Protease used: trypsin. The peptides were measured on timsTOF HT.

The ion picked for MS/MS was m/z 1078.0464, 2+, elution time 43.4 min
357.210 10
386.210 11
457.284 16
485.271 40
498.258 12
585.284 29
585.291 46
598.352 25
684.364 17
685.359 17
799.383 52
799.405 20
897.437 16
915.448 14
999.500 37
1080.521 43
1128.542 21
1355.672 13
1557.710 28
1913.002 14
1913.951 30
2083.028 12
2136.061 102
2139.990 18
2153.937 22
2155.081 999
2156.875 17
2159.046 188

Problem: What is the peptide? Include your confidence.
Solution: LQSGVIN(deam)SDLQTVDVSSYTK
Posterior probability: 95%

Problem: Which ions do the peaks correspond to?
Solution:
precursor 2155.081
y7 799.383
y5 585.291
b5 485.271
y9 999.500
y18 1913.951
y14 1557.710
b6 598.352
y6 684.364
b9-H2O 897.437
b9 915.448
y12 1355.672
y4 498.258
b4 386.210

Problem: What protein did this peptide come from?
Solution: T9SS C-terminal target domain-containing protein (D1632_13500, A0A3M7L785), residues 669 to 688.